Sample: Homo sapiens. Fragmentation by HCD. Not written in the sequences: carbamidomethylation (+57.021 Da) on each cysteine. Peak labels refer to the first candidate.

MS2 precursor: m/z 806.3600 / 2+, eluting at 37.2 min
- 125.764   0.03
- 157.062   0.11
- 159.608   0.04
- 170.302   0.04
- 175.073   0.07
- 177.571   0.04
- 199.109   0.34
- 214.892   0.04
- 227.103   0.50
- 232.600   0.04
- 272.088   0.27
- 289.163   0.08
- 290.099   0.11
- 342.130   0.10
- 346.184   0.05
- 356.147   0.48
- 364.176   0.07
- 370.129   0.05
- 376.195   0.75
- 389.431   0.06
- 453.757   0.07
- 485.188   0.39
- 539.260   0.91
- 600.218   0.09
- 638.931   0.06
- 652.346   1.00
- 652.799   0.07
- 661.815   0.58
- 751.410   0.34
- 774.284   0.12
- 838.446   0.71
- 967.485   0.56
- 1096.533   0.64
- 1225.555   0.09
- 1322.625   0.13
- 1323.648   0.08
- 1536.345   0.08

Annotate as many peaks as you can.
* 157.06 = b2-18
* 175.07 = b2
* 199.11 = int PE-28
* 227.10 = int PE
* 272.09 = b3-18
* 289.16 = y2
* 290.10 = b3
* 342.13 = int DPE
* 356.15 = int PEE
* 376.20 = y3
* 485.19 = int PEEE
* 539.26 = y4
* 652.35 = y5
* 661.82 = y11^2
* 751.41 = y6
* 774.28 = b7
* 838.45 = y7
* 967.49 = y8
* 1096.53 = y9
* 1322.63 = y11

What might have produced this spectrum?
SSDPEEESVLYSNR
Assignment confidence: 99%

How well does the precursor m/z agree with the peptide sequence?
Calculated m/z 806.3603 implies an error of -0.3 ppm.

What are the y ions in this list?
y2, y3, y4, y5, y6, y7, y8, y9 and y11.

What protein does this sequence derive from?
Mitochondrial import receptor subunit TOM34 (TOMM34, Q15785), residues 44 to 57.

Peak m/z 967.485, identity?
Assignment for m/z 967.485: y8, i.e. the last 8 residues (ESVLYSNR), charge 1+.